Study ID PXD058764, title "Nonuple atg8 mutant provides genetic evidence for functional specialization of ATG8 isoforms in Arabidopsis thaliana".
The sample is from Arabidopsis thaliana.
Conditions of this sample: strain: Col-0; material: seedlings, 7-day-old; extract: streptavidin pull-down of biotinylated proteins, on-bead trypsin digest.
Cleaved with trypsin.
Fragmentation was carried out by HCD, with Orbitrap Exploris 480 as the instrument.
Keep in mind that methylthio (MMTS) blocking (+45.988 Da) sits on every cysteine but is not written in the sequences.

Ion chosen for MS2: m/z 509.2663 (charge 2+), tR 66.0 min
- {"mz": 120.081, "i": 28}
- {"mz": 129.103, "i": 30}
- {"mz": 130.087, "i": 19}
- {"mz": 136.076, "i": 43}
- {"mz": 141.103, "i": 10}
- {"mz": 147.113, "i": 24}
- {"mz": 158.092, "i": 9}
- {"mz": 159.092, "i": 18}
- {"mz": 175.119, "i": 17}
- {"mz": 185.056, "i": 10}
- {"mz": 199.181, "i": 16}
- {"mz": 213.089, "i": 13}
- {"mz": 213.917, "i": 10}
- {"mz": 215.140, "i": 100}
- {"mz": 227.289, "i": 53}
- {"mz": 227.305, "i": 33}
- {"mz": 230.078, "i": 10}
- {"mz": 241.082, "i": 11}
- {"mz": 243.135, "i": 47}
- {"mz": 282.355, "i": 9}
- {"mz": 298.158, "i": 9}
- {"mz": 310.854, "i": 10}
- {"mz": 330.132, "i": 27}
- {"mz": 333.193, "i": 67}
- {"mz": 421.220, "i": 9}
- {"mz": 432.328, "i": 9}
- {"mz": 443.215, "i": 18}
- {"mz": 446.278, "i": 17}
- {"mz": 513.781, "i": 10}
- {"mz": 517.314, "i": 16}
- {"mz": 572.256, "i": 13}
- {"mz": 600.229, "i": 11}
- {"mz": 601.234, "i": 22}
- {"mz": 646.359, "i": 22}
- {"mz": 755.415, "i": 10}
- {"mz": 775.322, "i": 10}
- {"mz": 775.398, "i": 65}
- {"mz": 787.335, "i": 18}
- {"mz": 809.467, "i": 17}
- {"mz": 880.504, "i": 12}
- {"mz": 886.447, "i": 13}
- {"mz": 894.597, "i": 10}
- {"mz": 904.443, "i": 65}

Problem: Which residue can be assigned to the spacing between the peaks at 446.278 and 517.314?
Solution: Between the peaks lies a gap of 71.036, matching alanine (A), for which the residue mass is 71.037.

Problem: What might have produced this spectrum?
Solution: LEEEALWK (99%)

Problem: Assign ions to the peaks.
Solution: 147.113 is y1, 333.193 is y2, 446.278 is y3, 517.314 is y4, 646.359 is y5, 775.398 is y6, 904.443 is y7, 243.135 is b2, 572.256 is b5, 129.103 is y1-H2O, 130.087 is y1-NH3, 215.140 is a2, 330.132 is internal EEA, 443.215 is internal EEAL, 159.092 is imm. W

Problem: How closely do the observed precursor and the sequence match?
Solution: m/z calculated: 509.2662. Resulting error: +0.2 ppm.